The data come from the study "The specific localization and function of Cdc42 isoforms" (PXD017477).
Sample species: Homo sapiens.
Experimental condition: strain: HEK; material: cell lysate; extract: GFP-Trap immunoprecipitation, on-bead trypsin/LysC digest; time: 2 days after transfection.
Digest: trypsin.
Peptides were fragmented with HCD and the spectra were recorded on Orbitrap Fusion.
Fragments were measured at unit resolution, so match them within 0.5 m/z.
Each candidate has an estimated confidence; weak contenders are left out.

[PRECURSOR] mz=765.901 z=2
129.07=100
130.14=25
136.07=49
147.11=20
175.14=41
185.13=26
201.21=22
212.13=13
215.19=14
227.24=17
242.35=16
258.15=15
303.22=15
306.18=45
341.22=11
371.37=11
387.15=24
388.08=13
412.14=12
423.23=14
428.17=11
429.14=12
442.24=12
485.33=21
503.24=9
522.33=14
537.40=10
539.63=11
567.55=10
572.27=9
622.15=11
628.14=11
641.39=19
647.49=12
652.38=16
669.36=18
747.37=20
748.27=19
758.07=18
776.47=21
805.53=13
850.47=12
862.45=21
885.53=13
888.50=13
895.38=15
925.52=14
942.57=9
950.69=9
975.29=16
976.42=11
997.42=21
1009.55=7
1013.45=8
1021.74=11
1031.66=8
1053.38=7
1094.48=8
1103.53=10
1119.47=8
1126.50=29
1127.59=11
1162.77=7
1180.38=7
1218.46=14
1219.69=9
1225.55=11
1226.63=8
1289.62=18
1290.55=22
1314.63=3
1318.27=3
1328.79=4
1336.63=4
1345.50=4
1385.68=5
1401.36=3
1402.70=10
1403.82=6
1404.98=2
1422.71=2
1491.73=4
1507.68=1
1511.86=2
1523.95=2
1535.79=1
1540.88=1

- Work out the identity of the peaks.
  175.14 (y(1)), 306.18 (y(2)), 747.37 (y(6)), 862.45 (y(7)), 1103.53 (y(9)), 1218.46 (y(10)), 1289.62 (y(11)), 1402.70 (y(12)), 242.35 (b(2)), 428.17 (b(4)), 669.36 (b(6)), 1225.55 (b(11)), 503.24 (y(4)-NH3), 1385.68 (y(12)-NH3), 652.38 (b(6)-NH3), 641.39 (a(6)), 1328.79 (a(12)), 1226.63 (b(11) isotope), 1403.82 (y(12) isotope)

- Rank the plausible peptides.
    KIADQLDNIVDMR (confidence 0.99)

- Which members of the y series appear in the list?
  y1, y2, y6, y7, y9, y10, y11 and y12.

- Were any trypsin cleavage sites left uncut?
  Yes: after K1 (1 in all).

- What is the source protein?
  DNA polymerase epsilon catalytic subunit A (POLE, Q07864), residues 210 to 222.